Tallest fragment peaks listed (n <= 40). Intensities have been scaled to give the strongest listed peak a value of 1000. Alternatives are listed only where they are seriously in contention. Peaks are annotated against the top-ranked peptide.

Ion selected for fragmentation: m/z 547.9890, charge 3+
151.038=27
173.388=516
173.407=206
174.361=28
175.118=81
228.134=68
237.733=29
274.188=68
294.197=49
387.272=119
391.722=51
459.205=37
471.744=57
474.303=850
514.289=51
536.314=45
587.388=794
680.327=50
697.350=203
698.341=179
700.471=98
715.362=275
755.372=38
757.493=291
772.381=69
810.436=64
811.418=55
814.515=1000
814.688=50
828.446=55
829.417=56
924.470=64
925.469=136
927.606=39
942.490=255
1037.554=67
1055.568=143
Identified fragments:
- 175.12: y1
- 274.19: y2
- 387.27: y3
- 474.30: y4
- 587.39: y5
- 294.20: y5++
- 700.47: y6
- 757.49: y7
- 814.52: y8
- 927.61: y9
- 715.36: b6
- 828.45: b7
- 942.49: b9
- 471.74: b9++
- 1055.57: b10
- 697.35: b6-H2O
- 698.34: b6-NH3
- 810.44: b7-H2O
- 811.42: b7-NH3
- 924.47: b9-H2O
- 925.47: b9-NH3
- 1037.55: b10-H2O
- 228.13: int. IGG
Rank 1: QKITDEIGGLLSLVR
Posterior probability: 99%
Modifications: none
Molecular formula: C72H128N20O23
Calculated mass: 1640.9461 Da
Precursor mass error: -0.6 ppm
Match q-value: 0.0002
From protein: Cell wall synthesis protein Wag31 (divIVA, A0A0D8FTM7)
Organism: Ferrimicrobium acidiphilum
Residues whose order the peaks leave open: Q1-E6

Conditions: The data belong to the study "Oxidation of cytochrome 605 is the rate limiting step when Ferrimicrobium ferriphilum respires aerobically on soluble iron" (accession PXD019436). Sample organism: Ferrimicrobium acidiphilum DSM 19497. Cells lysed in 1% SDS with sonication, reduced with TCEP, alkylated with iodoacetamide, chloroform-methanol precipitated, trypsin digested, SepPak cleaned, basic reverse phase fractionated into 12 fractions; nano C18 LC on Orbitrap Fusion, DDA HCD. Recorded for this sample: run type: fraction series; strain: DSM 19497; material: cells; fraction: basic reverse phase fraction 03. Proteins were digested with trypsin. The mass spectrometer used was Orbitrap Fusion, with HCD as the fragmentation method.